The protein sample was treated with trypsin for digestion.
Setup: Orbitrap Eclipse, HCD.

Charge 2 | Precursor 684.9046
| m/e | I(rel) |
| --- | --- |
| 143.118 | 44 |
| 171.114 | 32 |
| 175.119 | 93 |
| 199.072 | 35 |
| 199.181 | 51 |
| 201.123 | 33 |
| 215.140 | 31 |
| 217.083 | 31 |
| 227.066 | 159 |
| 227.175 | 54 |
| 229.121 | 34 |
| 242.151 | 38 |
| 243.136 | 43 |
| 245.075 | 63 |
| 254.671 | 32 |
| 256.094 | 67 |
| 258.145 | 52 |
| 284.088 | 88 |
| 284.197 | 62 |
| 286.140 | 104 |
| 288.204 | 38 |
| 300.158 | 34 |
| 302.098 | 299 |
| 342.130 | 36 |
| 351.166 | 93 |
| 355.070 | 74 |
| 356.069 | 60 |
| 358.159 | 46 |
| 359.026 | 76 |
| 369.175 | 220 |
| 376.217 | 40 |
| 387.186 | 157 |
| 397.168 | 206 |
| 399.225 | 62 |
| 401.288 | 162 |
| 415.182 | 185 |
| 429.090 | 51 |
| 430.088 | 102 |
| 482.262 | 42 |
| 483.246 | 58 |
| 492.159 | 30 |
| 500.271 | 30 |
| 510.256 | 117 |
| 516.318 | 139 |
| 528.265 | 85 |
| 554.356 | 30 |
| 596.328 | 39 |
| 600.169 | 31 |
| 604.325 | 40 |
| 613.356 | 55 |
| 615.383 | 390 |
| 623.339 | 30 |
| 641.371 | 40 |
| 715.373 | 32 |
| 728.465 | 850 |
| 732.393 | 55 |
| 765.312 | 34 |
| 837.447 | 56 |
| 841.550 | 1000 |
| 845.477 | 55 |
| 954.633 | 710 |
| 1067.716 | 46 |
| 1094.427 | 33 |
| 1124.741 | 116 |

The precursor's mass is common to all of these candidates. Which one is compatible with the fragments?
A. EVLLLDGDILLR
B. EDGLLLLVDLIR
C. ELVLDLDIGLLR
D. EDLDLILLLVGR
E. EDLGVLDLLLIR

B fits best.

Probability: 0.99
Peaks accounted for:
143.118 int(GL-28)
171.114 int(GL)
175.119 y1
199.181 int(LL-28)
217.083 a2
227.066 b2-18
227.175 int(LL)
245.075 b2
284.088 b3-18
284.197 int(GLL)
286.140 int(DGL)
288.204 y2
302.098 b3
387.186 a4
397.168 b4-18
399.225 int(DGLL)
401.288 y3
415.182 b4
500.271 a5
510.256 b5-18
516.318 y4
528.265 b5
554.356 y10-17^2
615.383 y5
623.339 b6-18
728.465 y6
841.550 y7
954.633 y8
1067.716 y9
1124.741 y10